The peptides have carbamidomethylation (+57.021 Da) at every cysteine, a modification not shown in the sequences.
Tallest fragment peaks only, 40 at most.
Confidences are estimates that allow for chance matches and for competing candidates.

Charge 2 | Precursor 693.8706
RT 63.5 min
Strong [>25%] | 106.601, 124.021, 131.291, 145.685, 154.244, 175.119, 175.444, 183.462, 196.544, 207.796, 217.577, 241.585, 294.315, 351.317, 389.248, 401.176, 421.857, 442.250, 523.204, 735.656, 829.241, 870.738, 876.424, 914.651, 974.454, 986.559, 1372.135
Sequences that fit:
#1 REDAGAVLADTLR	90%
Modified residues: none
Chemical formula: C57H99N19O21
Intensity explained: 17%
Cleavages seen: 3 of 12
Species: Sparus aurata
Measured neutral mass: 1385.727 Da
Order not shown by the fragments: R1-D3, A4-D10, T11-L12
Peak assignments:
* 175.119 = y1
* 389.248 = y3
* 401.176 = b3
* 986.559 = y10

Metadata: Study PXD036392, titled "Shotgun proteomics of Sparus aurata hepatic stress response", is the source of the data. In terms of species, the sample is from Sparus aurata. Proteolytic enzyme: trypsin. Instrument used: Q Exactive.